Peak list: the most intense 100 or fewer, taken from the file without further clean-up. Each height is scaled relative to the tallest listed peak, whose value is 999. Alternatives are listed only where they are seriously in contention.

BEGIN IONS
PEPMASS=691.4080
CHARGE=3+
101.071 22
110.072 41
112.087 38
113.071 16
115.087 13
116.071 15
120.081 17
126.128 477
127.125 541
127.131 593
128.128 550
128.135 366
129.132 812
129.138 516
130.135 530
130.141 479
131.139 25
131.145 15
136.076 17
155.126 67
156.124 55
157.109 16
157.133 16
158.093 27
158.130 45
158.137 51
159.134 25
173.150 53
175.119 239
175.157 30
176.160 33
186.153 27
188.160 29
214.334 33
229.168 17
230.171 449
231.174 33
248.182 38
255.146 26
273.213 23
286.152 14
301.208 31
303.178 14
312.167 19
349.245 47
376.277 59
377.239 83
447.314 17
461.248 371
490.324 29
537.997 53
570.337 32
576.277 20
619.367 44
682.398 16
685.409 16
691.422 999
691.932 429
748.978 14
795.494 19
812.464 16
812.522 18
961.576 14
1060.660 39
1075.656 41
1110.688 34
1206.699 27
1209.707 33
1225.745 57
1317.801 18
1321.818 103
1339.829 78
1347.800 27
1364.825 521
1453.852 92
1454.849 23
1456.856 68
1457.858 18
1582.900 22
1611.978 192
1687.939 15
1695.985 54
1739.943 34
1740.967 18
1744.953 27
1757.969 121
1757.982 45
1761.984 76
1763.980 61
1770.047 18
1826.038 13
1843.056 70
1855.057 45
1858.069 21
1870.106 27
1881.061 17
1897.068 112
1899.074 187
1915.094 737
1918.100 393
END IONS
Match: [TMT6plex]-FLEK[TMT6plex]YK[TMT6plex]DSAQR (0.99)
Elemental formula: C86[13C]12H157N20[15N]3O25; Mass error: -0.6 ppm; Explained intensity: 56%; Bonds covered: 7 of 10; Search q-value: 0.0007; Protein match: Sodium/potassium-transporting ATPase subunit beta-1 (ATP1B1, P05026); Protein's organism: Homo sapiens; Order not fixed by the main ion series: K4-K6, S8-A9
Peak identities: 129.132 is reporter ion; 127.131 is reporter ion; 128.128 is reporter ion; 127.125 is reporter ion; 130.135 is reporter ion; 129.138 is reporter ion; 130.141 is reporter ion; 126.128 is reporter ion; 230.171 is intact tag; 461.248 is y4; 128.135 is reporter ion; 175.119 is y1; 1611.978 is b7; 1453.852 is y8; 377.239 is b1; 1695.985 is y10; 349.245 is a1; 619.367 is b3; 112.087 is imm(R-NH3); 231.174 is intact tag 13C; 490.324 is b2; 158.093 is y1-NH3; 131.139 is reporter ion; 1454.849 is y8 13C; 101.071 is imm(Q); 1582.900 is y9; 576.277 is y5; 1770.047 is b9; 136.076 is imm(Y); 120.081 is imm(F); 157.109 is y1-H2O; 685.409 is precursor-H2O+++; 131.145 is reporter ion; 303.178 is y2; 748.978 is b6++; 286.152 is y2-NH3

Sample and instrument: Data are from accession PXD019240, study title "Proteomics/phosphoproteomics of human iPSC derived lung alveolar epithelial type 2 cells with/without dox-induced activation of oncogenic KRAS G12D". The sample material stems from Homo sapiens. Conditions of this sample: strain: iPSC line with NKX2-1 GFP and SFTPC tdTomato reporters; material: iPSC-derived alveolar epithelial type 2 cells; genotype: doxycycline-inducible KRAS G12D in AAVS1; extract: whole proteome; tmt mix: doxycycline vs vehicle. Enzyme: trypsin. Instrument of acquisition: Q Exactive HF-X. Peaks come from MaxQuant's processed lists, in which most multiply charged fragments are given as 1+.